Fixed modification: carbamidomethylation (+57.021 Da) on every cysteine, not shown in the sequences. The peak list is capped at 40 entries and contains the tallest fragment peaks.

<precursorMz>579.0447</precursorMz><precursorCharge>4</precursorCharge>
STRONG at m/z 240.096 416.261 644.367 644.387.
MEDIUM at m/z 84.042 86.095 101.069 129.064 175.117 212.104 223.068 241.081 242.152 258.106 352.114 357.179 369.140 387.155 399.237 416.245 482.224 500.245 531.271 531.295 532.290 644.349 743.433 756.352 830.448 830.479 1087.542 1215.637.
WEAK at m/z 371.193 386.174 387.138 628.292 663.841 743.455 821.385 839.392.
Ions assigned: 86.10 imm(L/I); 101.07 imm(Q); 175.12 y1; 240.10 b2-H2O; 241.08 b2-NH3; 242.15 int(LQ); 258.11 b2; 357.18 int(LDQ); 369.14 b3-H2O; 371.19 int(QEL); 387.16 b3; 399.24 y3-NH3; 416.26 y3; 482.22 b4-H2O; 531.30 y4; 628.29 b5; 644.37 y5; 663.84 y11-NH3(2+); 743.43 y6; 756.35 b6; 830.48 y7; 839.39 b7-H2O; 1215.64 y10
Putative peptide: EQELQQTLQQEQSVLDQLR [99%]
Chemical formula: C96H161N29O37
Mass error: -4.8 ppm
Matched intensity: 62%
Cleavages seen: 11 of 18
Organism: Homo sapiens
Measured neutral mass: 2312.150 Da
Residues the ladder does not order: E1-Q2, L4-Q5, T7-Q9, Q10-Q12, Q17-L18

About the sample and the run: Taxon: Homo sapiens. The peptides result from digestion with trypsin. Instrument = TripleTOF 5600.